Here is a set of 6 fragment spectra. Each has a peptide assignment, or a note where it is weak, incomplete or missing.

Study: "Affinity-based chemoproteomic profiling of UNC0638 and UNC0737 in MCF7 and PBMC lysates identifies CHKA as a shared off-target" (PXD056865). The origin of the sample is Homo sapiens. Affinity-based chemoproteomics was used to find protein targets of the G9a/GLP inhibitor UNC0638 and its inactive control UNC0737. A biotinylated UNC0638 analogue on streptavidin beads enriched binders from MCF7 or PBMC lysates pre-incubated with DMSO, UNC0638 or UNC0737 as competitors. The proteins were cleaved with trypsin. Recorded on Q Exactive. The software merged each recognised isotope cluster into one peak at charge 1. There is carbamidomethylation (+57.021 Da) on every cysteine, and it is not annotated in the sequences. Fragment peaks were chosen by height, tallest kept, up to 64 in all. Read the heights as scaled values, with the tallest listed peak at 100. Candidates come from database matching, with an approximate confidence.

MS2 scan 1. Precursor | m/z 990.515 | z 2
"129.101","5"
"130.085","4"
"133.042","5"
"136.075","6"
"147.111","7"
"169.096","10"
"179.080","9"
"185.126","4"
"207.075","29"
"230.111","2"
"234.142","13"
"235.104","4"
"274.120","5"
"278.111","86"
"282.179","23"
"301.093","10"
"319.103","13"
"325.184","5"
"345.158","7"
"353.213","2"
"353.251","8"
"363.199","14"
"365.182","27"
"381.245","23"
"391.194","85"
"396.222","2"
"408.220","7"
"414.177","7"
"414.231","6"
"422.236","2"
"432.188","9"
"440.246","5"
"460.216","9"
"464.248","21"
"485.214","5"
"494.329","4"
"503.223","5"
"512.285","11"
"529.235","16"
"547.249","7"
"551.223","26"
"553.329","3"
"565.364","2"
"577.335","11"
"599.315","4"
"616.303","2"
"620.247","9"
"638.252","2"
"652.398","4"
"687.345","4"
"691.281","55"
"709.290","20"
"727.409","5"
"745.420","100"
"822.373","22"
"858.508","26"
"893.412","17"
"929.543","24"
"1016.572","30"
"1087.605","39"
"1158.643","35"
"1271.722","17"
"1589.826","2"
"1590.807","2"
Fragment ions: {"147.111": "y1 +K", "234.142": "y2 +S", "365.182": "y3 +M", "464.248": "y4 +V", "577.335": "y5 +L", "745.420": "y7 +PA", "858.508": "y8 +L", "929.543": "y9 +A", "1016.572": "y10 +S", "1087.605": "y11 +A", "1158.643": "y12 +A", "1271.722": "y13 +L", "1589.826": "y16 +CSA", "207.075": "b1 +[+43.0058]-Y", "278.111": "b2 +A", "391.194": "b3 +I", "551.223": "b4 +C", "638.252": "b5 +S", "709.290": "b6 +A", "822.373": "b7 +L", "893.412": "b8 +A", "129.101": "y1-H2O", "130.085": "y1-NH3", "727.409": "y7-H2O", "620.247": "b5-H2O", "691.281": "b6-H2O", "179.080": "a1", "363.199": "a3", "169.096": "PA internal", "185.126": "AI internal", "230.111": "AAS internal", "274.120": "IC internal", "282.179": "ALP internal", "301.093": "CSA-H2O internal", "319.103": "CSA internal", "345.158": "AIC internal", "353.213": "ALPA internal", "381.245": "PALV internal", "432.188": "AICS internal", "512.285": "PALVM internal", "599.315": "PALVMS internal", "133.042": "immonium C(cam)", "136.075": "immonium Y"}
Proposed peptide: [+43.0058]-YAICSALAASALPALVMSK
Probability: 0.90
Could also be: none
Modifications: carbamylation on the N-terminus; Protein match: Large ribosomal subunit protein uL4 (RPL4, P36578); Position in protein: 122-140

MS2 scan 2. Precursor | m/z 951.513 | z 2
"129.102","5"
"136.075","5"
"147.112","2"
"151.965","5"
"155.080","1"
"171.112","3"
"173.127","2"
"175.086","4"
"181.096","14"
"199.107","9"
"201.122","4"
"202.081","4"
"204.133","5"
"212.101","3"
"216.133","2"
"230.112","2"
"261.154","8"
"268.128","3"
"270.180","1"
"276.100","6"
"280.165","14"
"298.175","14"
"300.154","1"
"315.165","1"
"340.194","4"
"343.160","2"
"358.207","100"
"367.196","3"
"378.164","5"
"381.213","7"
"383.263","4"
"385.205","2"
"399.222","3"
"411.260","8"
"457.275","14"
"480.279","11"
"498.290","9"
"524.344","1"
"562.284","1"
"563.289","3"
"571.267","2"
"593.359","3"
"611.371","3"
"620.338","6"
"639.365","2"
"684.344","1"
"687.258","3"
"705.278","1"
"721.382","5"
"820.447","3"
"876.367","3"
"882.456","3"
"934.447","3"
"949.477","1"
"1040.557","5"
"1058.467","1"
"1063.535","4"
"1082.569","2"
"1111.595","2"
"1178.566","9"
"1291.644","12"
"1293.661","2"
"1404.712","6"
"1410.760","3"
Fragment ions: {"147.112": "y1 +K", "204.133": "y2 +G", "261.154": "y3 +G", "358.207": "y4 +P", "457.275": "y5 +V", "620.338": "y6 +Y", "721.382": "y7 +T", "820.447": "y8 +V", "1063.535": "y10 +N[+0.9840]Q", "1178.566": "y11 +D", "1291.644": "y12 +L", "201.122": "b2 +LS", "298.175": "b3 +P", "399.222": "b4 +T", "498.290": "b5 +V", "611.371": "b6 +I", "1082.569": "b10", "129.102": "y1-H2O", "340.194": "y4-H2O", "280.165": "b3-H2O", "381.213": "b4-H2O", "480.279": "b5-H2O", "593.359": "b6-H2O", "173.127": "a2", "270.180": "a3", "155.080": "PG internal", "171.112": "PT-CO internal", "181.096": "PT-H2O internal", "199.107": "PT internal", "212.101": "PGG internal", "343.160": "N[+0.9840]QV internal", "385.205": "SPTV internal", "411.260": "PTVI internal", "524.344": "PTVIL internal", "639.365": "PTVILD internal", "136.075": "immonium Y"}
Proposed peptide: LSPTVILDN[+0.9840]QVTYVPGGK
Probability: 0.75
Could also be: LSPTVILDNQ[+0.9840]VTYVPGGK (confidence 0.20)
Protein match: Multimerin-1 (MMRN1, Q13201); Position in protein: 218-235

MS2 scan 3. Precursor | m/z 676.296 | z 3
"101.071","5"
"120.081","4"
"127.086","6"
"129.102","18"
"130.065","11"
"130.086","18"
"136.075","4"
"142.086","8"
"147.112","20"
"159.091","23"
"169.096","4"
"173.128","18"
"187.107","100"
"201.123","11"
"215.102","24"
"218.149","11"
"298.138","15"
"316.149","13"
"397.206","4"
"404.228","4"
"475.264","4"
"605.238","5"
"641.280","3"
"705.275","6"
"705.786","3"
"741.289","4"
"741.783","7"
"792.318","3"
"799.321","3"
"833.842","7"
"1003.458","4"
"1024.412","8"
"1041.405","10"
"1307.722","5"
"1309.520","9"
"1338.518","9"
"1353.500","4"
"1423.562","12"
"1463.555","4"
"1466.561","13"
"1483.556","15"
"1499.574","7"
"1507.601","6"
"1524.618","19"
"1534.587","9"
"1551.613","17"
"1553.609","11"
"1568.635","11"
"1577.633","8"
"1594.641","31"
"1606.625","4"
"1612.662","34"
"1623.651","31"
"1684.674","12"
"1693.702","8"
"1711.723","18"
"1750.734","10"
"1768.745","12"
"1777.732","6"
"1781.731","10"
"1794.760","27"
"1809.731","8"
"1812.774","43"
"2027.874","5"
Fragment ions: {"147.112": "y1 +K", "218.149": "y2 +A", "404.228": "y3 +W", "475.264": "y4 +A", "1003.458": "y9", "1499.574": "y13", "1612.662": "y14 +L", "1711.723": "y15 +V", "1812.774": "y16 +T", "215.102": "b2 +DV", "316.149": "b3 +T", "1309.520": "b12", "1423.562": "b13 +N", "1623.651": "b15 +EA", "1809.731": "b16 +W", "129.102": "y1-H2O", "130.086": "y1-NH3", "201.123": "y2-NH3", "1353.500": "y12-H2O", "741.289": "y13-H2O++", "741.783": "y13-NH3++", "1594.641": "y14-H2O", "1794.760": "y16-H2O", "298.138": "b3-H2O", "397.206": "b4-H2O", "1606.625": "b15-NH3", "187.107": "a2", "1781.731": "a16", "101.071": "immonium Q", "159.091": "immonium W"}
Proposed peptide: DVTVLQNTDGNNNEAWAK plus a calcium ion in place of two protons (+37.947 Da), site not determined
Probability: 0.90
Could also be: none
Protein match: Lactotransferrin (LTF, P02788); Position in protein: 566-583

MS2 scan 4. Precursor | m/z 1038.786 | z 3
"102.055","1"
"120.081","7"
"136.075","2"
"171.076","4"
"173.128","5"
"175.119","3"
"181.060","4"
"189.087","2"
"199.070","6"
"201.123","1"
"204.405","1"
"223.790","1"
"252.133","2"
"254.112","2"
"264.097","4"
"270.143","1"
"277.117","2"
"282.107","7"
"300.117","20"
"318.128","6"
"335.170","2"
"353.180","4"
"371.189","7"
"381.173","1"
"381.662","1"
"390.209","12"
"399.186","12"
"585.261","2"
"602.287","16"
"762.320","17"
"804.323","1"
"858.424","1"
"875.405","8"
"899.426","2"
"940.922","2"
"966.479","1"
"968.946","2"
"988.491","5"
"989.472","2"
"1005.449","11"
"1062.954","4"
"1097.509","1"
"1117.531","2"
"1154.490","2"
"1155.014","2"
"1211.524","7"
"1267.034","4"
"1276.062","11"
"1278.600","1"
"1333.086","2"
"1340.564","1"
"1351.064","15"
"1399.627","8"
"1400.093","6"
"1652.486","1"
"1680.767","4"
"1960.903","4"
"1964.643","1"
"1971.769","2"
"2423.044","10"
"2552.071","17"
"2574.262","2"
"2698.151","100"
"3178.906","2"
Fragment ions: {"175.119": "y1 +R", "390.209": "y3 +NT", "602.287": "y5 +PD", "762.320": "y6 +C", "381.662": "y6++", "875.405": "y7 +L", "988.491": "y8 +L", "1117.531": "y9 +E", "1680.767": "y13", "940.922": "y15++ +AE", "1005.449": "y16++ +E", "1062.954": "y17++ +D", "1211.524": "y20++ +D[-18.0106]LS", "1276.062": "y21++ +E", "2698.151": "y22 +F", "318.128": "b3 +EST", "585.261": "y5-NH3", "1154.490": "y19-NH3++", "1267.034": "y21-H2O++", "1340.564": "y22-H2O++", "199.070": "b2-H2O", "300.117": "b3-H2O", "399.186": "b4-H2O", "102.055": "a1", "189.087": "a2", "173.128": "TV-CO internal", "201.123": "TV internal", "277.117": "FE internal", "120.081": "immonium F", "136.075": "immonium Y"}
Proposed peptide: ESTVFED[-18.0106]LSDEAERDEYELLCPDNTR
Probability: 0.60
Could also be: ESTVFEDLS[-18.0106]DEAERDEYELLCPDNTR (confidence 0.15); ES[-18.0106]TVFEDLSDEAERDEYELLCPDNTR (confidence 0.05)
Protein match: Lactotransferrin (LTF, P02788); Position in protein: 230-255

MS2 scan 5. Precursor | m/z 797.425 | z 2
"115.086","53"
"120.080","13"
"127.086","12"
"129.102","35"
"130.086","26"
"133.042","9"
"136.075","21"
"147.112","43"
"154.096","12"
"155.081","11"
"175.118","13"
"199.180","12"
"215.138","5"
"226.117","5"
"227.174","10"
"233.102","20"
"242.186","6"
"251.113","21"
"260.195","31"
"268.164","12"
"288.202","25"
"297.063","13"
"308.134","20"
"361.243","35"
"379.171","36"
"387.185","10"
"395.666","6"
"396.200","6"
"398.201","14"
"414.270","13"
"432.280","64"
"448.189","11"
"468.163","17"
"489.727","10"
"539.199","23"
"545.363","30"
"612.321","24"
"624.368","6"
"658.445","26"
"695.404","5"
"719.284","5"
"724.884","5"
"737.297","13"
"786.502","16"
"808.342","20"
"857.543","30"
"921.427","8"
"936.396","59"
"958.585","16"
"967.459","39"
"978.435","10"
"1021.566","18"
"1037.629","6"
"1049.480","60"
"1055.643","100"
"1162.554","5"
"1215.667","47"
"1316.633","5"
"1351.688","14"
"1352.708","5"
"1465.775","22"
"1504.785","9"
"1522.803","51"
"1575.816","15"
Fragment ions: {"147.112": "y1 +K", "260.195": "y2 +L", "361.243": "y3 +T", "432.280": "y4 +A", "545.363": "y5 +I", "658.445": "y6 +L", "786.502": "y7 +Q", "857.543": "y8 +A", "958.585": "y9 +T", "1055.643": "y10 +P", "1215.667": "y11 +C", "1465.775": "y13 +PH[+15.9949]", "1522.803": "y14 +G", "226.117": "b3 +AGP", "379.171": "b4 +H[+15.9949]", "539.199": "b5 +C", "737.297": "b7 +PT", "808.342": "b8 +A", "936.396": "b9 +Q", "1049.480": "b10 +L", "1162.554": "b11 +I", "129.102": "y1-H2O", "130.086": "y1-NH3", "242.186": "y2-H2O", "414.270": "y4-H2O", "1037.629": "y10-H2O", "1351.688": "y12-NH3", "724.884": "y13-NH3++", "1504.785": "y14-H2O", "719.284": "b7-H2O", "395.666": "b8-H2O++", "1316.633": "b13-H2O", "127.086": "GP-CO internal", "155.081": "GP internal", "199.180": "LI-CO internal", "215.138": "TL internal", "227.174": "LI internal", "251.113": "PH[+15.9949] internal", "308.134": "GPH[+15.9949] internal", "398.201": "PTAQ internal", "468.163": "GPH[+15.9949]C internal", "624.368": "PTAQLI internal", "133.042": "immonium C(cam)"}
Proposed peptide: AGPH[+15.9949]CPTAQLIATLK
Probability: 0.65
Could also be: AGP[+15.9949]HCPTAQLIATLK (confidence 0.10)

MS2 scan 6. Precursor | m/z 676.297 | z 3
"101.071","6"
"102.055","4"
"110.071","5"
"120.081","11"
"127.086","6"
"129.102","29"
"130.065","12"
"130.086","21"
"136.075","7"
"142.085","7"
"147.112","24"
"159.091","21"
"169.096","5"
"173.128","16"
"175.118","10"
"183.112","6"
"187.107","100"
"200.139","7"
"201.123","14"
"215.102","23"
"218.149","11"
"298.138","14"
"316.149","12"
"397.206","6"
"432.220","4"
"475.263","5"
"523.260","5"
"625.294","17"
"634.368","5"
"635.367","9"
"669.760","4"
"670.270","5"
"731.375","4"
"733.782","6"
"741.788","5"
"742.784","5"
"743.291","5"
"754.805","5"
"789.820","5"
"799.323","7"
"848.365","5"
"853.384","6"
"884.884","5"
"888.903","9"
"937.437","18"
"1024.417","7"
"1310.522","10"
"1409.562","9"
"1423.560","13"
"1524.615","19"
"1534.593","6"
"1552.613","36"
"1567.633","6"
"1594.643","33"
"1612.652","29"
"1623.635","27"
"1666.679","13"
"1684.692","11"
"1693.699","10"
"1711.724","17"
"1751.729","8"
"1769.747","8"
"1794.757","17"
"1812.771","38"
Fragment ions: -
Proposed peptide: unknown